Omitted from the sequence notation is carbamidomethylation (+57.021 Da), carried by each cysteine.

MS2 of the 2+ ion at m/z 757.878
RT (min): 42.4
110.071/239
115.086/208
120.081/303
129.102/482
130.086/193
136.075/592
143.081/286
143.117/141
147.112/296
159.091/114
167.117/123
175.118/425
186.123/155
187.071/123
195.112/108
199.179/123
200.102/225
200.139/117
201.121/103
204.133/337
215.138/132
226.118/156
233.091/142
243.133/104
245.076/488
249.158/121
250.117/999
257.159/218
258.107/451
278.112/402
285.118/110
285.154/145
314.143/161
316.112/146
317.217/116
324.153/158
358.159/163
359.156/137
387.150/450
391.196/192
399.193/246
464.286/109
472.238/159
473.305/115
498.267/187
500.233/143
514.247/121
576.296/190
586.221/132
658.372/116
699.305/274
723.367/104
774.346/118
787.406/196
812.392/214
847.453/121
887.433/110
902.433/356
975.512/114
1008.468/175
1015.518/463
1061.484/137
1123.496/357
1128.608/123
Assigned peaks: {"immonium H": 110.071, "a2+": 115.086, "immonium F": 120.081, "y1-H2O+": 129.102, "y1-NH3+": 130.086, "b2+": 143.081, "y1+": 147.112, "y2-H2O+": 186.123, "y2+": 204.133, "b3+": 258.107, "internal ADE": 316.112, "y3+": 317.217, "internal DEI": 358.159, "a4+": 359.156, "b4+": 387.150, "y4+": 464.286, "a5+": 472.238, "b5+": 500.233, "y7+": 787.406, "y8+": 902.433, "y9+": 1015.518, "y10+": 1128.608}
Proposed peptide: AADEIIDEGHFIGK
Probability: 99%
Calculated monoisotopic mass: 1513.7413 Da
Share of listed intensity explained: 39%
Bonds covered: 10 of 13
Source protein: Transketolase-like pyrimidine-binding domain-containing protein (PTTT1_LOCUS10508, A0A8J9SH34)
Species: Phaeodactylum tricornutum
Observed mass: 1513.741 Da
Further peaks fit a co-eluting peptide: NYIDGGGNFGSGLDK, 2+, precursor 757.35. Ions: b2+ 278.112, b3+ 391.196, y6+ 576.296, y7+ 723.367, y11+ 1008.468, y12+ 1123.496

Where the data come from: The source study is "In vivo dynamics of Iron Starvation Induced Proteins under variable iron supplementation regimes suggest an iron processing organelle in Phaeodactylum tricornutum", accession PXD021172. The biological source of the sample is Phaeodactylum tricornutum. The sample: material: cells. The sample was digested using trypsin. Mass spectrometer used: Q Exactive Plus.